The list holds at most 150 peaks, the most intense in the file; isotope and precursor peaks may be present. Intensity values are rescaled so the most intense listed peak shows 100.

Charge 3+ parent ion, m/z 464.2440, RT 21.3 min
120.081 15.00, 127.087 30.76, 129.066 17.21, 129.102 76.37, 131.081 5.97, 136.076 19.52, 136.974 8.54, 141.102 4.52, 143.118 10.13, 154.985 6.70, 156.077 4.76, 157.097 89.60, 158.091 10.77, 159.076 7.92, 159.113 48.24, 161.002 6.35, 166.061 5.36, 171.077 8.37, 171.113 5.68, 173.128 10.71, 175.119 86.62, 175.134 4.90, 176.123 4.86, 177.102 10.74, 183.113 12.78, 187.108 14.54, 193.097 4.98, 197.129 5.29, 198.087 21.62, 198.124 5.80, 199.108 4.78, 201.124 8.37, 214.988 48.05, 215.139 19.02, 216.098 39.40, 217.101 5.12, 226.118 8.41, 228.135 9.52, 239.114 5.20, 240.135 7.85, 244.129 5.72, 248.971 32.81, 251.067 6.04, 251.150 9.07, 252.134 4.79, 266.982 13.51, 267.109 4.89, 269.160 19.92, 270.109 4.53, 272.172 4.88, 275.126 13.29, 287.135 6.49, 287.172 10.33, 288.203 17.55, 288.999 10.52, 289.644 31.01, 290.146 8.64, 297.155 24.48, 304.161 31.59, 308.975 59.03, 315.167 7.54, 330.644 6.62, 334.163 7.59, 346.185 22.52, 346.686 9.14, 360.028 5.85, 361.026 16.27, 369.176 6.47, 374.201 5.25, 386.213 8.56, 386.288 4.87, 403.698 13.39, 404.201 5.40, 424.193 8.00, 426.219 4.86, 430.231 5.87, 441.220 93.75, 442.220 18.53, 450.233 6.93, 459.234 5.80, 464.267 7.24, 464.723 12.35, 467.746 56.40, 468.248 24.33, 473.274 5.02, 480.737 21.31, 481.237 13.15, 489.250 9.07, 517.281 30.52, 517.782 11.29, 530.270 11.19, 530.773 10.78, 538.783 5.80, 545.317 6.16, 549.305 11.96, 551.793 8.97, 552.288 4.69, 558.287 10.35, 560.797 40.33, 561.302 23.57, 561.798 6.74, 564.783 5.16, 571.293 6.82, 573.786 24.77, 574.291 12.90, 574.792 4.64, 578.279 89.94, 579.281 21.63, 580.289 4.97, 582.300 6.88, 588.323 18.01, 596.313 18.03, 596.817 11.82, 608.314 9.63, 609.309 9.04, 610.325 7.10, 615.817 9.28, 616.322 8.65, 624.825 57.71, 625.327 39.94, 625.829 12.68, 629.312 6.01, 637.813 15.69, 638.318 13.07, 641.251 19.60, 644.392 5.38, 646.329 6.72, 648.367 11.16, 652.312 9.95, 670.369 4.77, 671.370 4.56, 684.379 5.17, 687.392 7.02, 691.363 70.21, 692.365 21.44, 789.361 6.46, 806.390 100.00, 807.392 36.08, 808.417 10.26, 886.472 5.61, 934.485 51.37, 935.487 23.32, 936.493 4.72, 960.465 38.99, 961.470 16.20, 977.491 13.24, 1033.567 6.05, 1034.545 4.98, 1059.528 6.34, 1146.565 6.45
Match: VGASVK(carb)DIHHER (prob. 75%) or (carb)-VGASVKDIHHER (prob. 10%)
These differ only in where the modification sits.
Protein: ACT domain-containing protein (PTSG_12710, F2UJF1); Residues: 426-437; Taxon: Salpingoeca rosetta; Observed mass: 1389.710 Da
What each peak is under the best match: 806.390 -> y6, 441.220 -> y3, 578.279 -> y4, 157.097 -> b2, 175.119 -> y1, 129.102 -> a2, 691.363 -> y5, 159.113 -> int. SV-CO, 216.098 -> int. GAS, 960.465 -> y7-NH3, 807.392 -> y6 isotope, 304.161 -> y2, 289.644 -> y4^2+, 573.786 -> y9-NH3^2+, 297.155 -> b4-H2O, 346.185 -> y5^2+, 579.281 -> y4 isotope, 198.087 -> int. GAS-H2O, 692.365 -> y5 isotope, 480.737 -> y7-NH3^2+, 442.220 -> y3 isotope, 129.066 -> int. GA, 961.470 -> y7-NH3 isotope, 637.813 -> y11-NH3^2+, 187.108 -> int. SV, 403.698 -> y6^2+, 275.126 -> int. HH, 977.491 -> y7, 481.237 -> y7-NH3^2+ isotope, 638.318 -> y11-NH3^2+ isotope, 574.291 -> y9-NH3^2+ isotope, 530.270 -> y8-NH3^2+, 530.773 -> y8-NH3^2+ isotope, 158.091 -> y1-NH3, 287.172 -> a4, 228.135 -> b3, 346.686 -> y5^2+ isotope, 251.150 -> int. IH, 489.250 -> y7^2+, 609.309 -> y10-NH3^2+, 290.146 -> y4^2+ isotope, 424.193 -> y3-NH3, 159.076 -> int. AS, 315.167 -> b4, 582.300 -> y9^2+, 646.329 -> y11^2+, 287.135 -> y2-NH3, 789.361 -> y6-NH3, 1146.565 -> y9-NH3, 1059.528 -> y8-NH3, 131.081 -> int. AS-CO, 538.783 -> y8^2+, 404.201 -> y6^2+ isotope, 239.114 -> int. HE-CO, 217.101 -> int. GAS isotope, 580.289 -> y4 2nd isotope, 267.109 -> int. HE, 176.123 -> y1 isotope, 574.792 -> y9-NH3^2+ 2nd isotope

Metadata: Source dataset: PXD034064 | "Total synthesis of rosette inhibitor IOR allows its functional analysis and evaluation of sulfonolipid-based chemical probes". Proteins were digested with trypsin.